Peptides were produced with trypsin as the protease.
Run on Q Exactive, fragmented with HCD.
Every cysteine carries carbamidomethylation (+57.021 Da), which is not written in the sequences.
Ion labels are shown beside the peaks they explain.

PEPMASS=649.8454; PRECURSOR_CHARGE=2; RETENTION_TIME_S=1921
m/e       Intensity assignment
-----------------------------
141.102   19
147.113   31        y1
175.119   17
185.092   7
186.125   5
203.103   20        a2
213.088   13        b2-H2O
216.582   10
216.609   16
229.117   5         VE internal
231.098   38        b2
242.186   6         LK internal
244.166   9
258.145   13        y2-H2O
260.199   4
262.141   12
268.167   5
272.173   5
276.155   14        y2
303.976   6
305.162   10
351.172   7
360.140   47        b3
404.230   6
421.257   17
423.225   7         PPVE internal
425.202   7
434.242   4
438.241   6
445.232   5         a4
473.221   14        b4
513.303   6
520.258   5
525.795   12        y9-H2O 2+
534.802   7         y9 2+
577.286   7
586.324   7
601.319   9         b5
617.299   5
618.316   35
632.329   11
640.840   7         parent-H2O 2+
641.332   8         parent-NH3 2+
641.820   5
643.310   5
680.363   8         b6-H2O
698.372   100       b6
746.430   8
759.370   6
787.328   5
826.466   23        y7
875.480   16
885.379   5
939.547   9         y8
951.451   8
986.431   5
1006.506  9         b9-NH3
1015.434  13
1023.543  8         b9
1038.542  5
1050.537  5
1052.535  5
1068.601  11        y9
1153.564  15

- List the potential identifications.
  1) TEELKPPVEEK: 99%

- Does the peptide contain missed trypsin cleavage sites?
  No site was missed.

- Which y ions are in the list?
  y1, y2, y7, y8 and y9.